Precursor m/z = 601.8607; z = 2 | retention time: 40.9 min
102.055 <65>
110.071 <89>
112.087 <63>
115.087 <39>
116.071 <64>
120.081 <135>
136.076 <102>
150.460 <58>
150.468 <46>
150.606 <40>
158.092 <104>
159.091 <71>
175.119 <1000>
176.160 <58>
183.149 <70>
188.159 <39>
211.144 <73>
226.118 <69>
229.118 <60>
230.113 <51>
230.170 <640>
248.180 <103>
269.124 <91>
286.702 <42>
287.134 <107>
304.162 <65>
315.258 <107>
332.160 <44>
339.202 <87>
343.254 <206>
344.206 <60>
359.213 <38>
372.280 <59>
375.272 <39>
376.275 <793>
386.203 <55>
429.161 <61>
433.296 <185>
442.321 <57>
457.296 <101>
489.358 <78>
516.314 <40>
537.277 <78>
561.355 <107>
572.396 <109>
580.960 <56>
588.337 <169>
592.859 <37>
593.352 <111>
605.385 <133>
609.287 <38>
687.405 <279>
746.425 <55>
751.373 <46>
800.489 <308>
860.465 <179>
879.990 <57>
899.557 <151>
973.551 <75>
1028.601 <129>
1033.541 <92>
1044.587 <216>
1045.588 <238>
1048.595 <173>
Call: [TMT6plex]-LNMVLVER, probability 99%
Calculated mass: 1201.7056 Da; Precursor mass error: +1.1 ppm; Share of listed intensity explained: 48%; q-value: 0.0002
Fragment ions: 102.06 = immonium E, 112.09 = immonium R-NH3, 158.09 = y1-NH3, 175.12 = y1, 230.17 = intact tag, 287.13 = y2-NH3, 304.16 = y2, 315.26 = a1, 343.25 = b1, 386.20 = y3-NH3, 457.30 = b2, 516.31 = y4, 588.34 = b3, 592.86 = precursor-H2O++, 593.35 = precursor-NH3++, 687.41 = b4, 746.43 = y6, 800.49 = b5, 860.47 = y7, 899.56 = b6, 1028.60 = b7

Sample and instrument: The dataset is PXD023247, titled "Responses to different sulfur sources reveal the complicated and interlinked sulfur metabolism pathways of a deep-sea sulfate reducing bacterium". The sample under study is from Oceanidesulfovibrio marinus. Conditions of this sample: run type: fraction series; strain: CS1; material: cells. Proteins were digested with trypsin. The instrument was Q Exactive Plus, and the fragmentation method was HCD.